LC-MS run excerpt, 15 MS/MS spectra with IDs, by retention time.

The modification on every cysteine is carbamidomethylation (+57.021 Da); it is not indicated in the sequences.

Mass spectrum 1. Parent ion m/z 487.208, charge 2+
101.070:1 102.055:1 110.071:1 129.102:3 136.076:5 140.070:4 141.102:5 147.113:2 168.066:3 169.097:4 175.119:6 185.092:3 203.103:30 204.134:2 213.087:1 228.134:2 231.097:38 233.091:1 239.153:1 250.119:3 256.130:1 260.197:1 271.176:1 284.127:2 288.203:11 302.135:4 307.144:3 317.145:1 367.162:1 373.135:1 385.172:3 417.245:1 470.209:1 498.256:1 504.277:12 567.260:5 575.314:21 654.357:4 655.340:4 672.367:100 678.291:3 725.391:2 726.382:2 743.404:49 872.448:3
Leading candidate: NYEPYCK (0.90)
Share of listed intensity explained: 8%
Backbone bonds with an ion: 4 of 6
From protein: L-2-hydroxyglutarate dehydrogenase, mitochondrial (g.32141, A0A1B6GLC0)
Stretches of unproven order: N1-E3
Matched peaks:
ion	m/z
E immonium	102.055
y1-H2O	129.102
Y immonium	136.076
y1	147.113
a2	250.119
y2	307.144
y3	470.209
y4	567.260
y5-H2O	678.291

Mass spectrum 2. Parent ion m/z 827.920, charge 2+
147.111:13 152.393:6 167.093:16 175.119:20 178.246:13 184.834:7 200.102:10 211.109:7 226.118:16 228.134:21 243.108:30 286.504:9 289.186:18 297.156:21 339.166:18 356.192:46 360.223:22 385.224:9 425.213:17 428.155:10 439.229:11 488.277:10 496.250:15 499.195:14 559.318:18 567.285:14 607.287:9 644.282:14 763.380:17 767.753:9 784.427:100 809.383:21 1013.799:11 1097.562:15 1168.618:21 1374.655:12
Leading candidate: INQMAANQPQAQAAAK (0.99)
Share of listed intensity explained: 67%
Backbone bonds with an ion: 10 of 15
From protein: Prefoldin subunit 5 (g.14544, A0A1B6FY93)
Stretches of unproven order: I1-N2, A6-Q8, P9-Q10
Matched peaks:
ion	m/z
y1	147.111
internal QA	200.102
b2-NH3	211.109
internal QP	226.118
b2	228.134
internal NQ	243.108
y3	289.186
internal PQA	297.156
b3-NH3	339.166
b3	356.192
y4	360.223
internal QPQA	425.213
y5	488.277
internal PQAQA	496.250
y6	559.318
internal PQAQAA	567.285
y8	784.427
y11	1097.562
y12	1168.618

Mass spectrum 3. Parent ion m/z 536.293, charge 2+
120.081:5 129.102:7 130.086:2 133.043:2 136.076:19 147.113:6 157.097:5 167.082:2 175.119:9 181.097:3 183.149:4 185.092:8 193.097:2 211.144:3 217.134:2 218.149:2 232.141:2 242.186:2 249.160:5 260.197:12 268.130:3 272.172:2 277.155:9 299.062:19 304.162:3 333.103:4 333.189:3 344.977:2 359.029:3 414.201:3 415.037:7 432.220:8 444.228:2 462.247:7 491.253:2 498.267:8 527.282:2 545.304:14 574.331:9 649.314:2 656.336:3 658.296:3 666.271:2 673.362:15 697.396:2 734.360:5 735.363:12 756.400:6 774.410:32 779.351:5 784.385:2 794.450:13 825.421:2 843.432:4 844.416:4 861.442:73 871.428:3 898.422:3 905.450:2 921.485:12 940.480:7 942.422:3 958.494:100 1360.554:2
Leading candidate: IPSTQLQER (0.99)
Share of listed intensity explained: 57%
Backbone bonds with an ion: 8 of 8
From protein: carbonyl reductase (NADPH) (g.25382, A0A1B6EX40)
Stretches of unproven order: none
Matched peaks:
ion	m/z
internal PS-CO	157.097
internal PS-H2O	167.082
y1	175.119
a2	183.149
internal PS	185.092
b2	211.144
y2	304.162
internal PSTQ	414.201
y3	432.220
b5	527.282
y4	545.304
y5-NH3	656.336
y5	673.362
y6-H2O	756.400
y6	774.410
y7-H2O	843.432
y7-NH3	844.416
y7	861.442
y8-H2O	940.480
y8	958.494

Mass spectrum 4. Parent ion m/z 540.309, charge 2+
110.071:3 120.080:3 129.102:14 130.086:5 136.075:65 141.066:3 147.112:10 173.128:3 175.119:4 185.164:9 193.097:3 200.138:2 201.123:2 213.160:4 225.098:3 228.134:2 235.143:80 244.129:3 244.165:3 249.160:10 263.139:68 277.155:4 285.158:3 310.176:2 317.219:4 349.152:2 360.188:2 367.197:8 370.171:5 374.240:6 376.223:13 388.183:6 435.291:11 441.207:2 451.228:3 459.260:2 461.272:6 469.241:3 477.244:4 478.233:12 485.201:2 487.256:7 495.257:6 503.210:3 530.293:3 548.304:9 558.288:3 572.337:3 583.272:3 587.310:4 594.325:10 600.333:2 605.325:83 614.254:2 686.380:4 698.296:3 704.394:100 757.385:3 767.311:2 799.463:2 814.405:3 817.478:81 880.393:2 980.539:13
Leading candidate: VYIVGSSGVAK (0.99)
Share of listed intensity explained: 81%
Backbone bonds with an ion: 9 of 10
From protein: 4-nitrophenylphosphatase (g.22501, A0A1B6F837)
Stretches of unproven order: V9-A10
Matched peaks:
ion	m/z
y1-H2O	129.102
y1-NH3	130.086
Y immonium	136.075
y1	147.112
internal IV-CO	185.164
y2-H2O	200.138
y2-NH3	201.123
internal IV	213.160
internal GVA	228.134
a2	235.143
internal VGS	244.129
internal YI-CO	249.160
b2	263.139
internal YI	277.155
y3	317.219
y4	374.240
b3	376.223
y5	461.272
y6-H2O	530.293
y6	548.304
y7-H2O	587.310
y7	605.325
y8-H2O	686.380
y8	704.394
y9-H2O	799.463
y9	817.478
y10	980.539

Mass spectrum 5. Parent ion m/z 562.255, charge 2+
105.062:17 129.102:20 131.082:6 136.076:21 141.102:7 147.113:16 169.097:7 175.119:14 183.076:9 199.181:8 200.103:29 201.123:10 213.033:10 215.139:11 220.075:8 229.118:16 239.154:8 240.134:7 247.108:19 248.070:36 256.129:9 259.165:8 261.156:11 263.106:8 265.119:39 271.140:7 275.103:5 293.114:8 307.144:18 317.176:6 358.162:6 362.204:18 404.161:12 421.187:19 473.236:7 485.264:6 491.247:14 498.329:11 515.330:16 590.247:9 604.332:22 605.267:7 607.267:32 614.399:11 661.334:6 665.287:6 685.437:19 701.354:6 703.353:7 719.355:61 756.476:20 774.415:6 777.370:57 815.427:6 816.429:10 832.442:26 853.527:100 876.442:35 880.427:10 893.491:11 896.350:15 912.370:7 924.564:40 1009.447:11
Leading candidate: SCVGIWNCK (0.99)
Share of listed intensity explained: 24%
Backbone bonds with an ion: 7 of 8
From protein: 60S ribosomal protein L37a (g.45909, A0A1B6ER61)
Stretches of unproven order: S1-C2
Matched peaks:
ion	m/z
y1-H2O	129.102
y1	147.113
a2	220.075
b2	248.070
y2	307.144
b4	404.161
y3	421.187
y4	607.267
y6	777.370
y7	876.442

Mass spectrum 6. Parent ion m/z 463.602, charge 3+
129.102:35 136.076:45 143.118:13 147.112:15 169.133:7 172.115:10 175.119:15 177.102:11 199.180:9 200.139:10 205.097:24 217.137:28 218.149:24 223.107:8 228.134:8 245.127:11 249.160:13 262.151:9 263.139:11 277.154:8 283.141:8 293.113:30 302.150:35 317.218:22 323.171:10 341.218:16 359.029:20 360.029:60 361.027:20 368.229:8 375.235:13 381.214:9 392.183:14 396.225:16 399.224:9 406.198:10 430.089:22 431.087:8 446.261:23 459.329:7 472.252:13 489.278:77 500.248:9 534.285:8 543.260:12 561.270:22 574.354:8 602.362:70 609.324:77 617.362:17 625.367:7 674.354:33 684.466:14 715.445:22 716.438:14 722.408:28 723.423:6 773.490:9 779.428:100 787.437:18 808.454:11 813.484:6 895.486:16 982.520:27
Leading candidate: M[Oxidation]KPTSILINISR (0.99)
Share of listed intensity explained: 26%
Backbone bonds with an ion: 7 of 11
Stretches of unproven order: M1-S5
Matched peaks:
ion	m/z
y1	175.119
y2-NH3	245.127
y2	262.151
internal LIN	341.218
y3	375.235
internal PTSI	399.224
y4-NH3	472.252
y4	489.278
b5-H2O	543.260
b5	561.270
y5	602.362
b6	674.354
y6	715.445
b7	787.437
Probably co-isolated: FGIYEVAK (2+, m/z 463.75): y1 147.112, b2 205.097, y2 218.149, y3 317.218, y4 446.261, y5 609.324, y6 722.408, y7 779.428

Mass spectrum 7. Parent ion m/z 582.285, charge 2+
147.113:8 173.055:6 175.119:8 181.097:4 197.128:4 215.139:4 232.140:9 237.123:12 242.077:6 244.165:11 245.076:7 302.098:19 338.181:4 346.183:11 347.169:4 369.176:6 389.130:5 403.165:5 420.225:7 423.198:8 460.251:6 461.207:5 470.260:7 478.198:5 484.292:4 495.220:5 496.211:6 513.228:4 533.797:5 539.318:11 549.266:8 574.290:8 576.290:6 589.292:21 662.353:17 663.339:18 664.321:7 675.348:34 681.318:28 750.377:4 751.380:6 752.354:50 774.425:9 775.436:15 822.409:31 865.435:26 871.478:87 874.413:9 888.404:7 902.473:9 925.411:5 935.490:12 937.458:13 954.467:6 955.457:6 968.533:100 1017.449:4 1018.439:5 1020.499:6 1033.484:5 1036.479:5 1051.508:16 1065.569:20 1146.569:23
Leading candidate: GSDEILECIK (0.90)
Share of listed intensity explained: 8%
Backbone bonds with an ion: 5 of 9
From protein: NADH dehydrogenase [ubiquinone] flavoprotein 2, mitochondrial (g.16260, A0A1B6FPB4)
Stretches of unproven order: G1-E4, C8-I9
Matched peaks:
ion	m/z
y1	147.113
b3-H2O	242.077
b4	389.130
y3	420.225
y4	549.266
y5	662.353
y6	775.436
b9	1017.449

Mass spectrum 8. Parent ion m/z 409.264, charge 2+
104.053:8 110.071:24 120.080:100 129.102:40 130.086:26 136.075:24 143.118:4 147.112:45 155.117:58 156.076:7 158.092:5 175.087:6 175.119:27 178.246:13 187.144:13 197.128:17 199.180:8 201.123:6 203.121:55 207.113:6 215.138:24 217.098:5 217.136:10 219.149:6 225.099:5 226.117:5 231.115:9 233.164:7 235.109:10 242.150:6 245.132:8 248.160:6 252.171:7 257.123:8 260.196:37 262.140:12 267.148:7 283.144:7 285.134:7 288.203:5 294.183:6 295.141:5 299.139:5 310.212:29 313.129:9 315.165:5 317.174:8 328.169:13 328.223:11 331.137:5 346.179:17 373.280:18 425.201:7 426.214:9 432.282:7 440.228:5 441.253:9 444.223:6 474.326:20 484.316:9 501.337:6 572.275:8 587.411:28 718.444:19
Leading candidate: VMITLLK (0.99)
Share of listed intensity explained: 40%
Backbone bonds with an ion: 6 of 6
Stretches of unproven order: none
Matched peaks:
ion	m/z
M immonium	104.053
y1-H2O	129.102
y1-NH3	130.086
y1	147.112
a2	203.121
b2	231.115
y2	260.196
internal ITL-H2O	310.212
internal MIT-H2O	328.169
internal ITL	328.223
internal MIT	346.179
y3	373.280
y4	474.326
y5	587.411
y6	718.444

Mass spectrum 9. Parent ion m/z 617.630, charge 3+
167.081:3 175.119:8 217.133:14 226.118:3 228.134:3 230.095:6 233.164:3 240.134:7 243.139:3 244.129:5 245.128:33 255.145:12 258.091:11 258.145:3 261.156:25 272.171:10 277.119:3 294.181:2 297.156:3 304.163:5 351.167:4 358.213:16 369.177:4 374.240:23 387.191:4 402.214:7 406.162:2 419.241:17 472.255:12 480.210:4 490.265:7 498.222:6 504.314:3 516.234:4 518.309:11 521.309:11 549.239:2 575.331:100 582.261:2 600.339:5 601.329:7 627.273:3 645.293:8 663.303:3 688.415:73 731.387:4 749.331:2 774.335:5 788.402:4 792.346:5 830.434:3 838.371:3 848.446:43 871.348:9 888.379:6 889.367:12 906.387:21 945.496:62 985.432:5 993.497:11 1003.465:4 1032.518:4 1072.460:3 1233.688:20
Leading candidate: EKEEFENPCLGVFPR (0.99)
Share of listed intensity explained: 70%
Backbone bonds with an ion: 13 of 14
From protein: Uncharacterized protein (g.18630, A0A1B6FTU5)
Stretches of unproven order: E1-K2
Matched peaks:
ion	m/z
y1	175.119
internal FP-CO	217.133
internal PC-CO	230.095
b2-H2O	240.134
internal FP	245.128
y2-NH3	255.145
internal PC	258.091
b2	258.145
y2	272.171
internal EF	277.119
b3-H2O	369.177
b3	387.191
y3-NH3	402.214
internal EEF	406.162
y3	419.241
b4-H2O	498.222
b4	516.234
y4	518.309
y5	575.331
b5-H2O	645.293
b5	663.303
y6	688.415
b6-H2O	774.335
b6	792.346
y7	848.446
b7-H2O	888.379
b7-NH3	889.367
b7	906.387
y8	945.496
b8-H2O	985.432

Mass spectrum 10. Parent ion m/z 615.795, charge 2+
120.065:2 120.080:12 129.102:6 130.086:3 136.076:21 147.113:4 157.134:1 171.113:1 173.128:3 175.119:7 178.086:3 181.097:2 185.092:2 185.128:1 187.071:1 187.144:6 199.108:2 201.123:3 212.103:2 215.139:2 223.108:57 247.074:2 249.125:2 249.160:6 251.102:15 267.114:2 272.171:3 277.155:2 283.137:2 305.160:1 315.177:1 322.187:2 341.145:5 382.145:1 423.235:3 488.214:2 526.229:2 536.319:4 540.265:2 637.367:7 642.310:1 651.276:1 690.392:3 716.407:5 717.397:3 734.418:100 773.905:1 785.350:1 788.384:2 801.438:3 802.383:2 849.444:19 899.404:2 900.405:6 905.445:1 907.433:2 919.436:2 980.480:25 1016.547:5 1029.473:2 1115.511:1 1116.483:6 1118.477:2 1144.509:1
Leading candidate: SYMDPTLTFR (0.99)
Share of listed intensity explained: 75%
Backbone bonds with an ion: 8 of 9
Stretches of unproven order: S1-Y2
Matched peaks:
ion	m/z
F immonium	120.080
Y immonium	136.076
internal PT-CO	171.113
y1	175.119
internal PT-H2O	181.097
internal TL-CO	187.144
internal PT	199.108
internal TL	215.139
a2	223.108
internal MD	247.074
internal TF	249.125
b2	251.102
y2-NH3	305.160
y2	322.187
b3	382.145
y3	423.235
y4	536.319
y5	637.367
y6-H2O	716.407
y6-NH3	717.397
y6	734.418
y7	849.444
y8	980.480

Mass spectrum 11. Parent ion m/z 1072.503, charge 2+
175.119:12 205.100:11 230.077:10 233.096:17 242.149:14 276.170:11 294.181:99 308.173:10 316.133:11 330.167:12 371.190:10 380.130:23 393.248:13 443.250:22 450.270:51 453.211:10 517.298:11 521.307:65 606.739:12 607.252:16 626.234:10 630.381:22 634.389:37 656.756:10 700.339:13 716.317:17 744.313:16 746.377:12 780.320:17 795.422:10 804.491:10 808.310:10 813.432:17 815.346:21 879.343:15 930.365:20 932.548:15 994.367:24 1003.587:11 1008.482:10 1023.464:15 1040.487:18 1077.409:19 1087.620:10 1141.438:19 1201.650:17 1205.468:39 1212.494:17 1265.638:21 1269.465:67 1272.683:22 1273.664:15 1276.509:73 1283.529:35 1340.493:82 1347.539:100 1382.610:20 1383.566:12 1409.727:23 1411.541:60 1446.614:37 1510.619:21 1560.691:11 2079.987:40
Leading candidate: TMM[Oxidation]YQHADM[Oxidation]AGAAVIAGVFK (0.98)
Share of listed intensity explained: 68%
Backbone bonds with an ion: 15 of 19
Stretches of unproven order: T1-M2, Y4-H6, F19-K20
Matched peaks:
ion	m/z
a2	205.100
b2	233.096
internal AAV	242.149
y2-H2O	276.170
y2	294.181
b3-CH4SO	316.133
b3	380.130
y3	393.248
y4	450.270
y5	521.307
b5-CH4SO	607.252
b11-H2O(2+)	626.234
y6	634.389
b6-CH4SO	744.313
y8	804.491
b6	808.310
b7-CH4SO	815.346
b7	879.343
y10	932.548
b8	994.367
y11	1003.587
b9-CH4SO	1077.409
y13-CH4SO	1201.650
b11-CH4SO	1205.468
y13	1265.638
b11	1269.465
y14-CH4SO	1272.683
b12-CH4SO	1276.509
b12	1340.493
b13-CH4SO	1347.539
b13	1411.541
b14-CH4SO	1446.614
b14	1510.619

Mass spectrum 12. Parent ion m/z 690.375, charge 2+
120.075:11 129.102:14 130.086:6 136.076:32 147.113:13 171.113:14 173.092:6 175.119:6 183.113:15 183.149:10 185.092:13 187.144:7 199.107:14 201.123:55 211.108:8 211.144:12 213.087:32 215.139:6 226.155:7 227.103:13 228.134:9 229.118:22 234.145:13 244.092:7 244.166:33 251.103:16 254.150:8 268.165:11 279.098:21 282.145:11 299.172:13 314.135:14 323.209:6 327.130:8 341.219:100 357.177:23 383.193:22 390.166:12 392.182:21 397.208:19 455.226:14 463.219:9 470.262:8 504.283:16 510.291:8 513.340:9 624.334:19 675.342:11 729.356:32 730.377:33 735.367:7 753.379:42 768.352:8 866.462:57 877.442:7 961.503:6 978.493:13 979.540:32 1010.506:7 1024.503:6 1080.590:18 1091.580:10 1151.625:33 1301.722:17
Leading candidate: EVATLIENLYSK (0.99)
Share of listed intensity explained: 42%
Backbone bonds with an ion: 10 of 11
Stretches of unproven order: E1-V2
Matched peaks:
ion	m/z
y1-H2O	129.102
y1-NH3	130.086
Y immonium	136.076
y1	147.113
a2	201.123
b2-H2O	211.108
b2	229.118
y2	234.145
b3-H2O	282.145
internal IEN	357.177
b4-H2O	383.193
y3	397.208
internal LIEN	470.262
y4	510.291
y5	624.334
y6-H2O	735.367
y6	753.379
y7	866.462
y8	979.540
y9	1080.590
y10	1151.625

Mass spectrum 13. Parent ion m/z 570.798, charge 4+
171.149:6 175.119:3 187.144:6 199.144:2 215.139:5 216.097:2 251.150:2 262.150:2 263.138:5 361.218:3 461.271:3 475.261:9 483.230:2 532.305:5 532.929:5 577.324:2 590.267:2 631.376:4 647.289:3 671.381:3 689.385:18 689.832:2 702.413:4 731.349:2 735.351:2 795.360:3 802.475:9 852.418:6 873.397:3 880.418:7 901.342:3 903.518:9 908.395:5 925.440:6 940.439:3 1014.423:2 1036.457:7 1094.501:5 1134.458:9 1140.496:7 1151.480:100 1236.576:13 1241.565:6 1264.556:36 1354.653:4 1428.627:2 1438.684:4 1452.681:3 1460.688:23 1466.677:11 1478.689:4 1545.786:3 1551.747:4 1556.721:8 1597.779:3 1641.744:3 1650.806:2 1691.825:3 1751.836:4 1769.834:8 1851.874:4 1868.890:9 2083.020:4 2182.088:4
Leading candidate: HLDSHGFNQDILTLLTNVSR (0.99)
Share of listed intensity explained: 60%
Backbone bonds with an ion: 14 of 19
Stretches of unproven order: H1-L2, D3-H5, F7-N8, L15-T16
Matched peaks:
ion	m/z
y1	175.119
internal LT-CO	187.144
internal LT	215.139
internal TN	216.097
b2	251.150
y2	262.150
y3	361.218
y4	475.261
b5	590.267
b6	647.289
y6-H2O	671.381
y6	689.385
y7	802.475
y8	903.518
b8	908.395
b9	1036.457
b10-NH3	1134.458
b10	1151.480
a11	1236.576
b11	1264.556
b13-H2O	1460.688
b13	1478.689

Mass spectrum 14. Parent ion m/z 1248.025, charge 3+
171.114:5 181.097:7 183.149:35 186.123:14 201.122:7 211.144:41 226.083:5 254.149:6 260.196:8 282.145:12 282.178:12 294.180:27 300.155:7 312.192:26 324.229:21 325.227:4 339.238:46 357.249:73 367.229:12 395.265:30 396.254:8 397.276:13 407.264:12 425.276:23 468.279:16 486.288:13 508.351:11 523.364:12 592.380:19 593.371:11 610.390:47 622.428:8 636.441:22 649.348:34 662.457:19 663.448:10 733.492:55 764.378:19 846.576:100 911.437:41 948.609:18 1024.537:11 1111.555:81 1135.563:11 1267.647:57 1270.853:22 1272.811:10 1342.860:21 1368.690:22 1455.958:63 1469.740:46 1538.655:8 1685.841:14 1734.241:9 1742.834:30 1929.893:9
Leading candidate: GKPITIPLKPLIAIPTTSGTGSETTGVSIFDYEPLK (0.99)
Share of listed intensity explained: 72%
Backbone bonds with an ion: 19 of 35
Stretches of unproven order: G1-K2, P3-I4, T5-I6, P7-K9, P10-A13, P15-T20, S22-E23, G26-V27, L35-K36
Matched peaks:
ion	m/z
internal PI-CO	183.149
b2	186.123
internal SI	201.122
internal PI	211.144
y2	260.196
internal PTT-H2O	282.145
internal AIP	282.178
internal PIT-H2O	294.180
internal PTT	300.155
internal PIT	312.192
y3-H2O	339.238
y3	357.249
internal PLIA	395.265
b4	396.254
internal PITI	425.276
y4-H2O	468.279
y4	486.288
b6-H2O	592.380
b6-NH3	593.371
b6	610.390
y5	649.348
internal PLKPLI	662.457
y6	764.378
y7	911.437
b9	948.609
y8	1024.537
y9	1111.555
y11	1267.647
b13	1342.860
y12	1368.690
b14	1455.958
y13	1469.740
y15	1685.841
y16	1742.834

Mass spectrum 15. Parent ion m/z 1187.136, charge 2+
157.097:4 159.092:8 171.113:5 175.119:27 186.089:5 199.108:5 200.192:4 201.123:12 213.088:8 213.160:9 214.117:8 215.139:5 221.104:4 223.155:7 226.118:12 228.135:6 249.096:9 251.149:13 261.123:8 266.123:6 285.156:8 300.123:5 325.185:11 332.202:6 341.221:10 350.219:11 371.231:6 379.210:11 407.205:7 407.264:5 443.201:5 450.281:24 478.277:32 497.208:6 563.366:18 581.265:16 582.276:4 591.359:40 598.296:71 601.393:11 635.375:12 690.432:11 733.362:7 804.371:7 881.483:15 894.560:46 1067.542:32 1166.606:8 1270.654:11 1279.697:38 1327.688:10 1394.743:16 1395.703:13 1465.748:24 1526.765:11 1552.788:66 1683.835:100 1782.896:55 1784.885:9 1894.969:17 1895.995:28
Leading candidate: VLQHLVMSADLVGEALVPYYR (0.99)
Share of listed intensity explained: 69%
Backbone bonds with an ion: 14 of 20
From protein: Parkin coregulated gene protein homolog (g.27822, A0A1B6G4I2)
Stretches of unproven order: V1-L2, G13-E14, A15-V17, P18-Y20
Matched peaks:
ion	m/z
internal VG	157.097
y1	175.119
b2	213.160
internal HL-CO	223.155
internal HL	251.149
internal PY	261.123
internal QH	266.123
b3	341.221
internal HLV	350.219
internal LQH	379.210
a4	450.281
b4	478.277
a5	563.366
y4-NH3	581.265
b5	591.359
y4	598.296
b6	690.432
y7	881.483
y9	1067.542
y10	1166.606
y11	1279.697
y12	1394.743
y13	1465.748
y14	1552.788
y15	1683.835
y16	1782.896
y17	1895.995

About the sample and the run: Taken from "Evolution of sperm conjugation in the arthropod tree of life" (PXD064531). Proteolytic enzyme: trypsin. Acquired on Orbitrap Fusion Lumos.